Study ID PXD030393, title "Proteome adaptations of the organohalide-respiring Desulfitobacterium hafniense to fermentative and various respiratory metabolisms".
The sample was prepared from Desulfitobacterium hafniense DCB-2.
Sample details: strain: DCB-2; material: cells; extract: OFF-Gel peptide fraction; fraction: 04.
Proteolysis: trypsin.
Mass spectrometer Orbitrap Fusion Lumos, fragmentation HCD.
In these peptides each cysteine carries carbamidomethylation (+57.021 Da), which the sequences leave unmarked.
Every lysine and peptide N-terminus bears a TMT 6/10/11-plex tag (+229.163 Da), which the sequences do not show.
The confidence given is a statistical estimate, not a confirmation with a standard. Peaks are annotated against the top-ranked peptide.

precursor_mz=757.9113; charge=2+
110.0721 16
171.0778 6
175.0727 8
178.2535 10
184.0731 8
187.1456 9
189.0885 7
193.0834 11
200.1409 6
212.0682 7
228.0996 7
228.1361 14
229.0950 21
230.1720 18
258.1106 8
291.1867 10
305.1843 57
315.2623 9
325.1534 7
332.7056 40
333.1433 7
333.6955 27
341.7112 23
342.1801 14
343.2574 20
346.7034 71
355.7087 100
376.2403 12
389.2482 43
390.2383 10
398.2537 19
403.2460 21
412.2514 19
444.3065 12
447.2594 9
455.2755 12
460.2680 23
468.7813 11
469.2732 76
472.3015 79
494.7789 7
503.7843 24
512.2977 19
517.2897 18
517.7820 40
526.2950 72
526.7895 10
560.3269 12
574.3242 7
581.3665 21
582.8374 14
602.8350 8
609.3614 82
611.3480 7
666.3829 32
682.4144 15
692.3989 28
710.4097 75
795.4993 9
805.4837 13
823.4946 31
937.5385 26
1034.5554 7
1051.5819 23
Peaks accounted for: 110.07 [imm(H)]; 171.08 [int. TS-H2O]; 175.07 [y2-H2O]; 189.09 [int. TS]; 193.08 [y2]; 200.14 [int. IN-CO]; 228.14 [int. IN]; 229.10 [int. NN]; 230.17 [intact tag]; 315.26 [a1]; 333.14 [y4-H2O]; 342.18 [int. INN]; 343.26 [b1]; 444.31 [a2]; 460.27 [b6-H2O++]; 469.27 [b6++]; 472.30 [b2]; 517.29 [b7-H2O++]; 517.78 [b7-NH3++]; 526.30 [b7++]; 574.32 [b8-NH3++]; 581.37 [a3]; 582.84 [b8++]; 602.84 [b9-NH3++]; 609.36 [b3]; 611.35 [b9++]; 682.41 [a4]; 692.40 [b4-H2O]; 710.41 [b4]; 795.50 [a5]; 805.48 [b5-H2O]; 823.49 [b5]; 937.54 [b6]; 1034.56 [b7-NH3]; 1051.58 [b7]
Rank 1: LEHTINNLGTSS
Confidence: confident
Mass error: +9.3 ppm
Share of listed intensity explained: 57%
Neutral mass: 1513.808 Da